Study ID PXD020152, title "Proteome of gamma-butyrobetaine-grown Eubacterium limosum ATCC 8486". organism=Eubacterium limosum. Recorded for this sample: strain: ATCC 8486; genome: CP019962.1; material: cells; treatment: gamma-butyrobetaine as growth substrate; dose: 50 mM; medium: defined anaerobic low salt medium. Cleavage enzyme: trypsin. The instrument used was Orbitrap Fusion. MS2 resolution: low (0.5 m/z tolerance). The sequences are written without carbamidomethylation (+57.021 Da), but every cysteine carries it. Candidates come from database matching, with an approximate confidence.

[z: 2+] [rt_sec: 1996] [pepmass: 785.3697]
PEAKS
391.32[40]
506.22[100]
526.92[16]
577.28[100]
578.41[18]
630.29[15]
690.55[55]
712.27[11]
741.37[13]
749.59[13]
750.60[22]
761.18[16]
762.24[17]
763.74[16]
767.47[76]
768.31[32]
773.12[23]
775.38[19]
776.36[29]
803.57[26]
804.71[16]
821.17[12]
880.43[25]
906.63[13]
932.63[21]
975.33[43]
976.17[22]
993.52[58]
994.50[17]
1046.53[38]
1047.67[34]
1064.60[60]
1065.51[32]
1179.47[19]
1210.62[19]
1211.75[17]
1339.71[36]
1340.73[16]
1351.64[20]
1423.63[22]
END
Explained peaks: [(391.32, "y3"), (506.22, "y4"), (577.28, "y5"), (690.55, "y6"), (803.57, "y7"), (932.63, "y8"), (1210.62, "y10"), (1339.71, "y11"), (767.47, "b6"), (880.43, "b7"), (993.52, "b8"), (1064.60, "b9"), (1179.47, "b10"), (1423.63, "b12"), (1046.53, "b9-H2O"), (776.36, "precursor-H2O^2"), (578.41, "y5 13C"), (768.31, "b6 13C"), (804.71, "y7 13C"), (994.50, "b8 13C"), (1065.51, "b9 13C"), (1211.75, "y10 13C"), (1340.73, "y11 13C")]
Assignment: TEEYDELIADPFK (99%)
Mods: none
Precursor mass error: +0.1 ppm
Explained intensity: 73%
Cleavages seen: 9 of 12
Neutral mass: 1568.725 Da